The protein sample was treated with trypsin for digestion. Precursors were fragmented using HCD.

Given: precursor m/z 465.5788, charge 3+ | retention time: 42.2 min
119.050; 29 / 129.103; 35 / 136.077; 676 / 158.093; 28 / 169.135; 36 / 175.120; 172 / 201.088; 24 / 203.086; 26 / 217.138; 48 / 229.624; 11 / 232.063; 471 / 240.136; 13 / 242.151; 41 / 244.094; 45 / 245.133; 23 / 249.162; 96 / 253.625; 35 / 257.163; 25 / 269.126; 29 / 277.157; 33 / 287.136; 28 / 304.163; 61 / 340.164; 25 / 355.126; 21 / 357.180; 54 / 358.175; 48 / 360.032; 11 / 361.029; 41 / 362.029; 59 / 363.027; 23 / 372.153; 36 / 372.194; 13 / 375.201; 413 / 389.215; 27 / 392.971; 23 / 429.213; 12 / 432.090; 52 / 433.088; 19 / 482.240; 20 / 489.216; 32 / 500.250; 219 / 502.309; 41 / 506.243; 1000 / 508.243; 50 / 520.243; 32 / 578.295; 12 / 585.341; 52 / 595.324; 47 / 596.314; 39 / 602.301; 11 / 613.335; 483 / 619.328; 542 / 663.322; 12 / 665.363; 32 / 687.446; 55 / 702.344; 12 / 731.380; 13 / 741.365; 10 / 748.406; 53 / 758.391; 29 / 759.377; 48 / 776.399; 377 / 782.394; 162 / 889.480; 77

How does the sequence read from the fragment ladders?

In neutral form, the 3+ precursor at m/z 465.5788 has a mass of 1393.715 Da.

Reading the y ions from the C-terminus, with water plus a proton (19.018) as the start:
y1 175.120: +156.102 = R
y2 304.163: +129.043 = E
y3 375.201: +71.038 = A
y4 506.243: +131.042 = M
y5 619.328: +113.085 = L/I
y6 782.394: +163.066 = Y
Between the last y ion and the whole peptide (MH+): 612.33 = a gap, not read here

We read the b series from the N-terminus, starting from a proton (1.007):
b2 257.163: +256.156 = a gap (could be K + Q, in either order)
b3 372.194: +115.031 = D
b4 429.213: +57.019 = G
b5 500.250: +71.037 = A
b6 613.335: +113.085 = L/I
b7 776.399: +163.064 = Y
b8 889.480: +113.081 = L/I

From these steps alone: [256.156 Da]DGALYLMAER. L is written for L/I.

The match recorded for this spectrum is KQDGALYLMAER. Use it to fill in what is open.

The gap of 256.156 is KQ, calculated 256.154.
The peptide's calculated mass is 1393.702 Da.

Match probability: 99%
Fragment matches: Y immonium = 136.077, y1-NH3 = 158.093, y1 = 175.120, int AE = 201.088, int MA = 203.086, int LM-CO = 217.138, b2-NH3 = 240.136, int GAL = 242.151, int QD = 244.094, int LM = 245.133, int LY-CO = 249.162, y4^2+ = 253.625, b2 = 257.163, int LY = 277.157, y2-NH3 = 287.136, y2 = 304.163, int DGAL = 357.180, y3-NH3 = 358.175, int QDGA = 372.153, b3 = 372.194, y3 = 375.201, b4 = 429.213, b5-H2O = 482.240, y4-NH3 = 489.216, b5 = 500.250, y4 = 506.243, a6 = 585.341, b6-H2O = 595.324, b6-NH3 = 596.314, y5-NH3 = 602.301, b6 = 613.335, y5 = 619.328, a7 = 748.406, b7-H2O = 758.391, b7-NH3 = 759.377, b7 = 776.399, y6 = 782.394, b8 = 889.480